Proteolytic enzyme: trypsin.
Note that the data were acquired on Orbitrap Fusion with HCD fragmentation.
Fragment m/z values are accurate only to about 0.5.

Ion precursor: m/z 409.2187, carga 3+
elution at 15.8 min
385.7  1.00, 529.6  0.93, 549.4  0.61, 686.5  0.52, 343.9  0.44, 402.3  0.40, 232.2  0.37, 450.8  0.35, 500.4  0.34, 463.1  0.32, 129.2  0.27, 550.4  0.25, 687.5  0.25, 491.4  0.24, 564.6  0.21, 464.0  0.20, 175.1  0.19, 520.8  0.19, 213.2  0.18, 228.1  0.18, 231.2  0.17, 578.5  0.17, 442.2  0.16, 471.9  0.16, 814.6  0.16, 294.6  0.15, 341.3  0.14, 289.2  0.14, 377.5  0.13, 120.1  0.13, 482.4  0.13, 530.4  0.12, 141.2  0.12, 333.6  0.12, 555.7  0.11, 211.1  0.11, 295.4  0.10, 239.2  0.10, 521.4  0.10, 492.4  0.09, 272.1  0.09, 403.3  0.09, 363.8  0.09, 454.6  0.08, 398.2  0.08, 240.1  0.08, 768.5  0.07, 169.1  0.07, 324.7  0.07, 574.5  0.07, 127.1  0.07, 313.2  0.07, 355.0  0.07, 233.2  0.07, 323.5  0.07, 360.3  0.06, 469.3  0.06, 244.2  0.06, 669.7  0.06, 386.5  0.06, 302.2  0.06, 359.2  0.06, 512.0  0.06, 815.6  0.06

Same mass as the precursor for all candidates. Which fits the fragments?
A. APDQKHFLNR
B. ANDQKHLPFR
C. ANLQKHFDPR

A

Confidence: very strong, 99%
Annotated peaks: 120.1 (imm F); 141.2 (a2); 169.1 (b2); 175.1 (y1); 289.2 (y2); 343.9 (y5 2+); 385.7 (y9 3+); 402.3 (y3); 403.3 (y3 iso1); 469.3 (b8 2+); 471.9 (y7 2+); 529.6 (y8 2+); 549.4 (y4); 550.4 (y4 iso1); 686.5 (y5); 687.5 (y5 iso1); 814.6 (y6); 815.6 (y6 iso1)